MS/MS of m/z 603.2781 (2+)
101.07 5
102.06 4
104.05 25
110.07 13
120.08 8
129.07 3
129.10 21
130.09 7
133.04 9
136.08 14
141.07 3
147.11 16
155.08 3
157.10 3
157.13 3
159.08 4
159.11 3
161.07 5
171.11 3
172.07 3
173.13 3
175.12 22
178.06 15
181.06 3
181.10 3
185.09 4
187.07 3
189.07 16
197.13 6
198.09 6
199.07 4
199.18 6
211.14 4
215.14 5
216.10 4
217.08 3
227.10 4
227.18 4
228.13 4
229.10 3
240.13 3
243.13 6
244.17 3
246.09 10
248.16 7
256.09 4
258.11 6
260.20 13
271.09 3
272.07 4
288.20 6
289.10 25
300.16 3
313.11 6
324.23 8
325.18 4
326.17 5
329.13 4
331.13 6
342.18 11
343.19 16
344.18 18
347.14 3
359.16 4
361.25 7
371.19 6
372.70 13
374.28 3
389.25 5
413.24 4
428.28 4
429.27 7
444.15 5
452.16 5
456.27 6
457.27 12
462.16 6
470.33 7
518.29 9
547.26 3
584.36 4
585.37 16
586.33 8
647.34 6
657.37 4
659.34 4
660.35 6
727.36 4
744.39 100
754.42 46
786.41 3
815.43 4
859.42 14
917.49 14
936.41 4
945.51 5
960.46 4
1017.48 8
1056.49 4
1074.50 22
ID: MGGTDPEETLR
Conf.: 99%
Precursor error: +1.9 ppm | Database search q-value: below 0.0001 | Neutral mass: 1204.542 Da
Ions assigned:
102.06,immonium E
104.05,immonium M
161.07,a2
175.12,y1
189.07,b2
198.09,internal-GGT-18
216.10,internal-GGT
246.09,b3
288.20,y2
326.17,internal-ETL-18
329.13,b4-18
331.13,internal-GGTD
344.18,internal-ETL
347.14,b4
372.70,y6^2
389.25,y3
444.15,b5-18
462.16,b5
518.29,y4
647.34,y5
727.36,y6-17
744.39,y6
859.42,y7
960.46,y8
1017.48,y9
1056.49,y10-18
1074.50,y10
Likely co-fragmented peptide: C[Carbamidomethyl]QYPAPNSLR, 2+, precursor 603.29. Ions: b2 289.10, b3 452.16, y6 657.37, y7 754.42, y8 917.49

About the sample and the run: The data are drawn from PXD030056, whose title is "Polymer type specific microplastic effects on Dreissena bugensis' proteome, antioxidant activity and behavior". Species: Dreissena rostriformis bugensis. Quagga mussels (Dreissena bugensis) were exposed for nine days to microplastic particles of polyamide, polyethylene terephthalate, polystyrene or polylactic acid, or to ground mussel shell as a natural particle control. Behaviour, antioxidant enzyme activity and the digestive gland proteome were compared between exposure groups. Recorded for this sample: material: digestive gland. Enzymatic digestion was performed using trypsin. Mass spectrometer: Q Exactive HF-X.